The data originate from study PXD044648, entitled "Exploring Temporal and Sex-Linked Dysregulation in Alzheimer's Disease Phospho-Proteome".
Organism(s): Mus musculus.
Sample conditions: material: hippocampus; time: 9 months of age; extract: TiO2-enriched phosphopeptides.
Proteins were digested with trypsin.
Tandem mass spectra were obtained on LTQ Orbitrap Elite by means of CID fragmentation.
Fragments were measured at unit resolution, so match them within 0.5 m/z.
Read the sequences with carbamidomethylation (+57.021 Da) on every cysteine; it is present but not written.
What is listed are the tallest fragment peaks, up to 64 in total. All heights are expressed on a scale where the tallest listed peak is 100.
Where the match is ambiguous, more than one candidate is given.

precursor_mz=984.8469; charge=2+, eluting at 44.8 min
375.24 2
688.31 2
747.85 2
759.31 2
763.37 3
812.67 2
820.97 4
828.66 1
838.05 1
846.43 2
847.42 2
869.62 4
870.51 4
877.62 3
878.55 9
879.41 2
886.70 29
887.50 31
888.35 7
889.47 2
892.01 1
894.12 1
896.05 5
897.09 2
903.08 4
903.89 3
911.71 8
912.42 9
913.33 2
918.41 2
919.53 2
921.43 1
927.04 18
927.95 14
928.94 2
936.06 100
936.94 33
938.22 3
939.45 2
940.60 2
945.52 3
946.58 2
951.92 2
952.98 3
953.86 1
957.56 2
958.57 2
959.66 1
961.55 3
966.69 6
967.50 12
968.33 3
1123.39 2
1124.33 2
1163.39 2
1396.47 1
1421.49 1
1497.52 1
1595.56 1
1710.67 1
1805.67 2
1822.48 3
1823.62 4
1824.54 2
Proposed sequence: DDDEFHKS(ph)ES(ph)EDSIR
Chance of being right: 0.80
Alternatives: DDDEFHKS(ph)ESEDS(ph)IR, probability 0.15
Positional isomers that this scan does not fully resolve.
From protein: Sodium channel protein type 1 subunit alpha (Scn1a, A2APX8)
Position in protein: 516-530
Assignments for the first candidate:
936.06  parent-H3PO4++
887.50  b7
927.04  y14++
878.55  y14-H3PO4++
888.35  b7 isotope
820.97  y13-H3PO4++
763.37  y12-H3PO4++
375.24  y3
688.31  y6-H3PO4